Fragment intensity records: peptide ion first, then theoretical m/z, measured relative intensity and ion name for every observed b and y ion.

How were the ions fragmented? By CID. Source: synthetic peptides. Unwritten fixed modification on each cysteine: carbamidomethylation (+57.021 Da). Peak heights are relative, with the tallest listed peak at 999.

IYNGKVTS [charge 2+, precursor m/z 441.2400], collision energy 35
207.098 30 y2
277.155 350 b2
384.698 40 y7++
388.719 60 b7++
391.198 70 b3
434.261 10 y4
491.282 130 y5
576.314 10 b5
605.325 999 y6
675.382 50 b6
768.389 100 y7
776.430 90 b7

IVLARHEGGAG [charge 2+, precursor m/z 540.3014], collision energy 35
213.160 240 b2
261.119 40 y4
326.244 70 b3
342.165 10 y7++
345.724 20 b6++
377.683 50 y8++
390.162 50 y5
397.281 80 b4
410.245 190 b7++
434.225 999 y9++
438.756 240 b8++
467.267 500 b9++
483.759 330 y10++
502.785 789 b10++
527.221 80 y6
553.382 130 b5
683.322 160 y7
690.441 210 b6
754.359 400 y8
819.484 180 b7
867.443 999 y9
876.505 20 b8
966.512 40 y10

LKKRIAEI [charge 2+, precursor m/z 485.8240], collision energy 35
242.186 100 b2
261.145 20 y2
320.237 20 b5++
355.755 50 b6++
365.235 40 y6++
370.281 20 b3
420.277 639 b7++
429.282 999 y7++
445.266 20 y4
526.382 50 b4
601.367 120 y5
639.466 50 b5
710.504 170 b6
729.462 709 y6
839.546 60 b7
857.557 40 y7

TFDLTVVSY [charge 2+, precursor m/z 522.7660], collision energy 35
182.081 928 y1
249.123 271 b2
269.113 956 y2
364.150 57 b3
368.182 985 y3
467.250 671 y4
477.234 285 b4
568.298 414 y5
578.282 414 b5
677.350 999 b6
681.382 100 y6
776.419 913 b7
796.409 43 y7
863.451 871 b8

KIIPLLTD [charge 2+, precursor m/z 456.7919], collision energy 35
134.045 10 y1
235.092 160 y2
242.186 20 b2
339.749 20 b6++
348.177 40 y3
355.270 849 b3
390.273 160 b7++
558.313 999 y5
565.407 40 b5
671.397 30 y6
678.491 270 b6
779.539 110 b7

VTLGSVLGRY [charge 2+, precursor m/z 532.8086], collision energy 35
182.081 100 y1
201.123 200 b2
314.207 10 b3
338.182 100 y2
371.229 100 b4
395.204 999 y3
432.751 340 y8++
442.272 559 b9++
458.261 100 b5
483.274 80 y9++
508.288 789 y4
557.329 220 b6
607.356 270 y5
670.413 310 b7
694.388 250 y6
727.435 40 b8
751.410 619 y7
864.494 649 y8
883.536 270 b9
965.541 50 y9

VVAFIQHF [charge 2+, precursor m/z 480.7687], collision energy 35
166.086 80 y1
199.144 370 b2
270.181 110 b3
303.145 20 y2
346.182 10 y5++
381.700 50 y6++
398.229 120 b7++
417.250 80 b4
431.204 140 y3
530.334 70 b5
544.288 160 y4
658.392 30 b6
691.356 180 y5
762.393 999 y6
795.451 100 b7
861.462 20 y7